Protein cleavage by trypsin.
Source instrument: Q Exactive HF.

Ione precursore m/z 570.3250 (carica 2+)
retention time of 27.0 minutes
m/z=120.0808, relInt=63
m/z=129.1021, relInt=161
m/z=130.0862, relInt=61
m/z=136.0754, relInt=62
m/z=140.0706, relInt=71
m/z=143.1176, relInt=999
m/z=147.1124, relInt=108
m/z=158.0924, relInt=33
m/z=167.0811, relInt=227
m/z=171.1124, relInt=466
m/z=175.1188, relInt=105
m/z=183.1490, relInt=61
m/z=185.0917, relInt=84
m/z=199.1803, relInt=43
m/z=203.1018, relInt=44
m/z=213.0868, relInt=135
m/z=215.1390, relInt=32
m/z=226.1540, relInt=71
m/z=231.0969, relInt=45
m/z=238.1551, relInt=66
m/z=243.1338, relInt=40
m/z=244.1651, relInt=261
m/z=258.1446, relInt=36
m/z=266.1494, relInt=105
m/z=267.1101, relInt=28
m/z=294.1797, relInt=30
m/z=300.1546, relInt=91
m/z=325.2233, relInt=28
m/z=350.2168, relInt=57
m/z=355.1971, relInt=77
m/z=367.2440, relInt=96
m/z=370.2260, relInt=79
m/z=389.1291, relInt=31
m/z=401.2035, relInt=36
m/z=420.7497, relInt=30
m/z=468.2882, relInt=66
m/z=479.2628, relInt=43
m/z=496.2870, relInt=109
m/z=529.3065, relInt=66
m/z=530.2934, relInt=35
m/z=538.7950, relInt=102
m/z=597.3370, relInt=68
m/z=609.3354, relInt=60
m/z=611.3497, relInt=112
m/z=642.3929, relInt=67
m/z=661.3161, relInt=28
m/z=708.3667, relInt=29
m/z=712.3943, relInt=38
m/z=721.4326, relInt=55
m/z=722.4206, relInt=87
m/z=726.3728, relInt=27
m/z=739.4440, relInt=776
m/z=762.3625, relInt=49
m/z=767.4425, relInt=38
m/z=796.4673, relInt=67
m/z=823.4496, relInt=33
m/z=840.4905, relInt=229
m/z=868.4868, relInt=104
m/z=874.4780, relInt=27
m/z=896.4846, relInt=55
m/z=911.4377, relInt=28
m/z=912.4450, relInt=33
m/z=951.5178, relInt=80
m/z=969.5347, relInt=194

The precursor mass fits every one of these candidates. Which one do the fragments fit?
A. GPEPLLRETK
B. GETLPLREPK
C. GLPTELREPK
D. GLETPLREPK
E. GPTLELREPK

Candidate D, GLETPLREPK. The number of matched b and y ions is 1 for A, 10 for B, 9 for C, 14 for D and 7 for E.

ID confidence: confident
Fragment annotation: y1-H2O (129.1021) | y1-NH3 (130.0862) | a2 (143.1176) | y1 (147.1124) | b2 (171.1124) | int. ET-CO (203.1018) | int. ET-H2O (213.0868) | int. LE-CO (215.1390) | y2-H2O (226.1540) | int. ET (231.0969) | int. LE (243.1338) | y2 (244.1651) | b3 (300.1546) | y3-H2O (355.1971) | int. PLR (367.2440) | y6 2+ (370.2260) | b4 (401.2035) | y7 2+ (420.7497) | int. TPLR (468.2882) | int. PLRE (496.2870) | y4 (529.3065) | y5 (642.3929) | y6-H2O (721.4326) | y6-NH3 (722.4206) | y6 (739.4440) | b7 (767.4425) | y7 (840.4905) | a8 (868.4868) | b8 (896.4846) | y8-H2O (951.5178) | y8 (969.5347)